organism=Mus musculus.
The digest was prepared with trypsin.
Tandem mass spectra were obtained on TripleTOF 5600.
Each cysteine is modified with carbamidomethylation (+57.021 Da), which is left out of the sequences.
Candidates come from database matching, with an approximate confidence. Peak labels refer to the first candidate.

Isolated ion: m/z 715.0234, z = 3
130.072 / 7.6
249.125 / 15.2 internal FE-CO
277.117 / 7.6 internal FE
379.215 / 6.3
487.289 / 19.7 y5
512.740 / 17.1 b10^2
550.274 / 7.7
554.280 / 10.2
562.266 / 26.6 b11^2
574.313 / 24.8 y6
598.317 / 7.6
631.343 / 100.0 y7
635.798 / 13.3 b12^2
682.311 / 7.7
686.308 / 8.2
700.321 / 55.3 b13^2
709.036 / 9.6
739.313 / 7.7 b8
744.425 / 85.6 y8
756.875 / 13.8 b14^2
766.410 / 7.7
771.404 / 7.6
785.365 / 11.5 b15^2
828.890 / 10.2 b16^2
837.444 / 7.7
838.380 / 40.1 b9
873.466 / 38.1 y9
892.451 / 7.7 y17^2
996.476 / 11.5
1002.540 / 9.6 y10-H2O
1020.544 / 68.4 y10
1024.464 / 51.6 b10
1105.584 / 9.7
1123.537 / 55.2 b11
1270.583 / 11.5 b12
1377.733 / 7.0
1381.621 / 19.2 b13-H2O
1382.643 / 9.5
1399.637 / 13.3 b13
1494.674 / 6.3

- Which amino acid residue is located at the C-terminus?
  Lysine (K)

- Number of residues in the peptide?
  Length: 21 residues.

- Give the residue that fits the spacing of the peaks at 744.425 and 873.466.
  The two peaks differ by 129.041; this matches glutamate (E), residue mass 129.043.

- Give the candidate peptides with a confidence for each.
  SSNAGHQGVWVFEIGSPATAK (prob. 0.99)

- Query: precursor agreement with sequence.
  The theoretical value, m/z 715.0237, yields a relative error of -0.5 ppm.

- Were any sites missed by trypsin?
  No missed cleavages.

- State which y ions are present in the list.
  y5, y6, y7, y8, y9, y10 and y17.

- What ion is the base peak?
  m/z: 631.343 | Ion: y7 | Description: the last 7 residues (GSPATAK), charge 1+